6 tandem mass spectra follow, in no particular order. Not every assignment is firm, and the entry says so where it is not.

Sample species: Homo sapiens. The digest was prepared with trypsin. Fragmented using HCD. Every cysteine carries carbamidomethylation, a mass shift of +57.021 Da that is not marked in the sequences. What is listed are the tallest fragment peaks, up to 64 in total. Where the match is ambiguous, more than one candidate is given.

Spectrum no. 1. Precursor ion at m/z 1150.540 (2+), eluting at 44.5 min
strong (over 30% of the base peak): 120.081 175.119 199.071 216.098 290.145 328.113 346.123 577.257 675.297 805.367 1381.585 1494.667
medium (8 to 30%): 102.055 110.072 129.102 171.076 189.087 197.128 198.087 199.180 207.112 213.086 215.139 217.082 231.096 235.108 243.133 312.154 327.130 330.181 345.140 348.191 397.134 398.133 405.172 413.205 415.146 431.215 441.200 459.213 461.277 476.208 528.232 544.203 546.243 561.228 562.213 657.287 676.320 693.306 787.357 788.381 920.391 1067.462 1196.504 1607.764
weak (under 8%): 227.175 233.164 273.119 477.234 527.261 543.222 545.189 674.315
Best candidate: N[Deamidated]TEISFILGQEFDEVTADDR [more likely than not, 65%]; else NTEISFILGQEFDEVTADDR with an M+1 precursor [less likely, 25%]
The extra dalton could be deamidation or an isotope peak.
Observed mass: 2299.065 Da
Identified fragments for the first candidate: immonium E 102.055; immonium F 120.081; y1+ 175.119; a2+ 189.087; b2-H2O+ 199.071; internal IL-CO 199.180; internal SF-CO 207.112; internal TE-H2O 213.086; internal EI-CO 215.139; b2+ 217.082; internal IL 227.175; internal TE 231.096; internal SF 235.108; internal EI 243.133; y2-NH3+ 273.119; y2+ 290.145; b3-H2O+ 328.113; internal ISF-H2O 330.181; b3+ 346.123; internal ISF 348.191; y3+ 405.172; internal TEIS 431.215; b4-H2O+ 441.200; internal ISFI 461.277; y4+ 476.208; internal EISF 477.234; b5-H2O+ 528.232; b5+ 546.243; y5+ 577.257; b6-H2O+ 675.297; y6+ 676.320; b6+ 693.306; y7-H2O+ 787.357; b7-H2O+ 788.381; y7+ 805.367; y8+ 920.391; y9+ 1067.462; y10+ 1196.504; y12+ 1381.585; y13+ 1494.667; y14+ 1607.764

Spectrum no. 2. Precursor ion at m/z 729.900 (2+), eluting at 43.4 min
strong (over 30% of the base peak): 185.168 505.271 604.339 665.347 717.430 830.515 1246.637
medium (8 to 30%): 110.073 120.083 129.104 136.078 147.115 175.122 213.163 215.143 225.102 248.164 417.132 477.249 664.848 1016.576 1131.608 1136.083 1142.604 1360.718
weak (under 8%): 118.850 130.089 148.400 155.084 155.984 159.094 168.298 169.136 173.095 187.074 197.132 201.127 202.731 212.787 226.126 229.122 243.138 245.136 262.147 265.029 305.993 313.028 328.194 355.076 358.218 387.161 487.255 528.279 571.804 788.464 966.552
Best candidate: VLDDVSIRSPETK [highly likely, 90%]
Observed mass: 1457.785 Da | Residues whose order the peaks leave open: V1-L2, V5-E11
Identified fragments: y1-H2O+ 129.104; y1-NH3+ 130.089; y1+ 147.115; a2+ 185.168; b2+ 213.163; y2+ 248.164; b3+ 328.194; y9+ 1016.576; y10+ 1131.608; y11+ 1246.637

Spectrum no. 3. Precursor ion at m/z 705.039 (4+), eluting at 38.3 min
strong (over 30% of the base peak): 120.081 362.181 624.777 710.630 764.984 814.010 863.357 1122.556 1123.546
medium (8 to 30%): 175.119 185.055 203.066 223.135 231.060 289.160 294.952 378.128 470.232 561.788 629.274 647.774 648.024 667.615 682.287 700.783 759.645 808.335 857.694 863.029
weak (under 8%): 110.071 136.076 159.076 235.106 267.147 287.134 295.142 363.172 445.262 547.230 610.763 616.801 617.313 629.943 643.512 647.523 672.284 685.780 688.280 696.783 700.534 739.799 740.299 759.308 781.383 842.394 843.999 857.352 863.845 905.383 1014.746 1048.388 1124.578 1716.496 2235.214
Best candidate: DDFFYEDRNHDDWSHDYDNRR [almost certain, 99%]
Observed mass: 2816.127 Da | Residues whose order the peaks leave open: R8-N9, W13-D16, Y17-D18, N19-R20
Identified fragments: immonium H 110.071; immonium F 120.081; immonium Y 136.076; y1+ 175.119; a2+ 203.066; y3++ 223.135; b2+ 231.060; internal FF-CO 267.147; internal FF 295.142; y5++ 362.181; b3+ 378.128; y3+ 445.262; y9++ 624.777; y14+++ 629.274; y19++++ 647.523; y15+++ 667.615; y10++ 682.287; precursor-H2O++++ 700.534; precursor-NH3++++ 700.783; y16+++ 710.630; y11++ 739.799; y11++ 13C 740.299; y17+++ 764.984; y12++ 808.335; y18+++ 814.010; y19+++ 863.029; y19+++ 13C 863.357

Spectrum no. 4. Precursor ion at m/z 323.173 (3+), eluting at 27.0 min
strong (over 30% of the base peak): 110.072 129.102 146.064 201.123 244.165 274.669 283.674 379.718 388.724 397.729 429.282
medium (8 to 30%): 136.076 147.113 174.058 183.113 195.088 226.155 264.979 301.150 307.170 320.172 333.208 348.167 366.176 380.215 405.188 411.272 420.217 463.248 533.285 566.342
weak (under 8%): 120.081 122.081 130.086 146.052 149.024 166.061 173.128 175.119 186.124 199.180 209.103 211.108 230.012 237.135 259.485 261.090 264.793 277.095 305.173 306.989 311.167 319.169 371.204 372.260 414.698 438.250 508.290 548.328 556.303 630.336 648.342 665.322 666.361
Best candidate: [Acetyl]-MEVHGKPK [almost certain, 99%]
Observed mass: 966.497 Da | Residues whose order the peaks leave open: none
Identified fragments: immonium H 110.072; y1-H2O+ 129.102; y1-NH3+ 130.086; a1+ 146.064; y1+ 147.113; b1+ 174.058; internal GK 186.124; internal HG 195.088; y2-H2O+ 226.155; internal VH 237.135; y2+ 244.165; y5++ 283.674; y6++ 333.208; internal EVH-H2O 348.167; internal EVH 366.176; y3+ 372.260; y7-H2O++ 388.724; y7++ 397.729; y4-H2O+ 411.272; y4+ 429.282; y5+ 566.342

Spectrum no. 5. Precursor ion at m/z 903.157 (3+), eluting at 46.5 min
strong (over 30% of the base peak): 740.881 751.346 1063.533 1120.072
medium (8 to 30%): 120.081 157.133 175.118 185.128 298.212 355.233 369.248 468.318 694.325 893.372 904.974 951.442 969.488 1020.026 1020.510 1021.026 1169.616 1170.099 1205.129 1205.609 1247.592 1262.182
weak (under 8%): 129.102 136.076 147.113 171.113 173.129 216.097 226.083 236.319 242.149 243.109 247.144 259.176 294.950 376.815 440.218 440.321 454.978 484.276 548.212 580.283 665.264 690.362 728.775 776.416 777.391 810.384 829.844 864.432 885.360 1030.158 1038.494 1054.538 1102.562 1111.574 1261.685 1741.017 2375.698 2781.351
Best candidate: AIIAVLSTEEQSAGLQQPSGIGQRPR with an M+1 precursor [highly likely, 90%]
Observed mass: 2706.449 Da (M+1 peak) | Residues whose order the peaks leave open: A1-I2, E10-Q11, S12-Q17, P18-P25
Identified fragments: a2+ 157.133; y1+ 175.118; b2+ 185.128; internal SAG 216.097; internal AGL 242.149; b3+ 298.212; b4+ 369.248; a5+ 440.321; b5+ 468.318; y9++ 484.276; y15++ 776.416; y17++ 904.974; y18++ 969.488; y19++ 1020.026; y20-H2O++ 1054.538; y20++ 1063.533; y21-NH3++ 1111.574; y21++ 1120.072; y22++ 1169.616; y23++ 1205.129; y24++ 1261.685; y24++ 13C 1262.182

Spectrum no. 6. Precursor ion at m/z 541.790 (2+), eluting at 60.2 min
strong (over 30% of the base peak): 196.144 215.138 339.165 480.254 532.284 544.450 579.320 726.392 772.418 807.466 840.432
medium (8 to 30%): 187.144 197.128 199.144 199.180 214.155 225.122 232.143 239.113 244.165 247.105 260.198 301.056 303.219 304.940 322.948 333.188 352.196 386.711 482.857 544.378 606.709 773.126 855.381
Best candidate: Q[Deamidated]LNFVFTGR [highly likely, 90%]; else QLNFVFTGR with an M+1 precursor [less likely, 5%]
The extra dalton could be deamidation or an isotope peak.
Observed mass: 1081.565 Da | Residues whose order the peaks leave open: Q1-L2, G8-R9
Identified fragments for the first candidate: a2+ 215.138; b2-H2O+ 225.122; y2+ 232.143; y3+ 333.188; b3-H2O+ 339.165; y4+ 480.254; y5+ 579.320; y6+ 726.392; y7+ 840.432